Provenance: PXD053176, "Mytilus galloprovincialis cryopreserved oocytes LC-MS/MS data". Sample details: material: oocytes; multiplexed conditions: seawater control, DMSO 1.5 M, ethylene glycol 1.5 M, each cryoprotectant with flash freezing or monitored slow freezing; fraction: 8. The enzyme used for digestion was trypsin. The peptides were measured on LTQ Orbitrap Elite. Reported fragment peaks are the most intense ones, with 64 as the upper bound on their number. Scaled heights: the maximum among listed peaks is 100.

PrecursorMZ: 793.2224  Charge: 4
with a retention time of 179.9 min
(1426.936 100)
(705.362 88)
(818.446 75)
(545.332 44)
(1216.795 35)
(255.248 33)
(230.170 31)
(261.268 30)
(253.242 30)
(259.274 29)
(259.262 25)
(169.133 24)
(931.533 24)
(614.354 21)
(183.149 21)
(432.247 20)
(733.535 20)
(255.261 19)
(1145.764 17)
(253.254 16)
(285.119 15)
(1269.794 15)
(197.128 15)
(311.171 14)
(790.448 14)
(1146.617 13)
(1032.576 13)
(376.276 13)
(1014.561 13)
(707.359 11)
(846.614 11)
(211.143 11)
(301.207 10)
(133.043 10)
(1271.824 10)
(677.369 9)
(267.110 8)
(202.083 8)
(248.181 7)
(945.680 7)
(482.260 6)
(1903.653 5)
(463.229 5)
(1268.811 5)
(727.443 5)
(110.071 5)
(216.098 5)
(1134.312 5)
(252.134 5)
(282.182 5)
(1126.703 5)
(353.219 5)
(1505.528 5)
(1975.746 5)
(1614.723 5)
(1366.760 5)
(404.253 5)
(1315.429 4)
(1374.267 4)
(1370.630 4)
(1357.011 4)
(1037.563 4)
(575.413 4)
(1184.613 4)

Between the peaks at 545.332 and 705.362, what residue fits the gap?
Subtraction gives 160.030, which matches the residue mass of cysteine (C) with carbamidomethylation (160.031).

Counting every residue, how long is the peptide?
23 residues long.

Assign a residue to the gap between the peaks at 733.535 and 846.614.
The match is leucine or isoleucine (L/I): gap 113.079, residue mass 113.084.

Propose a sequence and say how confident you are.
[+229.1629]-AMIC[+57.0215]IITNPVNSTVPIAAEVLK[+229.1629]K[+229.1629] (firm, 99%)

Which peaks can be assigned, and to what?
376.276 is y1+; 733.535 is y2+; 846.614 is y3+; 945.680 is y4+; 1145.764 is y6+; 1216.795 is y7+; 1426.936 is y9+; 301.207 is b1+; 432.247 is b2+; 545.332 is b3+; 705.362 is b4+; 818.446 is b5+; 931.533 is b6+; 1032.576 is b7+; 1146.617 is b8+; 1014.561 is b7-H2O+; 404.253 is a2+; 677.369 is a4+; 790.448 is a5+; 169.133 is internal PV-CO; 183.149 is internal PI-CO; 197.128 is internal PV; 202.083 is internal NS; 211.143 is internal PI; 216.098 is internal TN; 282.182 is internal PIA; 311.171 is internal NPV; 353.219 is internal PIAA; 482.260 is internal PIAAE; 133.043 is C(cam) immonium; 230.170 is tag ion

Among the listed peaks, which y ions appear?
y1, y2, y3, y4, y6, y7 and y9.